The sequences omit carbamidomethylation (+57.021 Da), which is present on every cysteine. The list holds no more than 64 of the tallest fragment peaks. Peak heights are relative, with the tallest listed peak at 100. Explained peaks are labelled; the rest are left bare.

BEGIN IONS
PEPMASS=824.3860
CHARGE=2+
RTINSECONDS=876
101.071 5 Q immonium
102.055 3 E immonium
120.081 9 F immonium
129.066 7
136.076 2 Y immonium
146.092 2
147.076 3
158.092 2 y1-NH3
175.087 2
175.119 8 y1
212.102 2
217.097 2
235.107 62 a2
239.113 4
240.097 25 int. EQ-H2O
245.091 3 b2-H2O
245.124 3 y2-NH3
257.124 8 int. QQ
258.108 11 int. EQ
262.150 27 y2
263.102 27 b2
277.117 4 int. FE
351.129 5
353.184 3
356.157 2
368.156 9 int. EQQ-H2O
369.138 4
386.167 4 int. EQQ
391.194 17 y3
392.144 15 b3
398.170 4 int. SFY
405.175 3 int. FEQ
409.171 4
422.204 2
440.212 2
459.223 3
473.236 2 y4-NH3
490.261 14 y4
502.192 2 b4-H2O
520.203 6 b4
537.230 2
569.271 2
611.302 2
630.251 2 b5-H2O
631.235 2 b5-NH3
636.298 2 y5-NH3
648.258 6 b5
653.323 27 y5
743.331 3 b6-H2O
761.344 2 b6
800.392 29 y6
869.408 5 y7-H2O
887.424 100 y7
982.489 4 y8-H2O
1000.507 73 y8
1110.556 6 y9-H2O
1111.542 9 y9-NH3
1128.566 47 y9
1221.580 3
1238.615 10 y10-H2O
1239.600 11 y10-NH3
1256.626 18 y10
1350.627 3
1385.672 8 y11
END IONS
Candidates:
1. DFEQQLSFYVESR [99%]
Theoretical neutral mass: 1646.7577 Da
Error: -0.1 ppm
Matched intensity: 91%
Backbone bonds with an ion: 11 of 12
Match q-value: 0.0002

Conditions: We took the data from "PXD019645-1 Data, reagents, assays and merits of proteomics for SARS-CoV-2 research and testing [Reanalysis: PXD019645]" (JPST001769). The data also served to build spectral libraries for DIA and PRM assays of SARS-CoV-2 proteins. The digest was prepared with trypsin. Instrument: Orbitrap Fusion Lumos.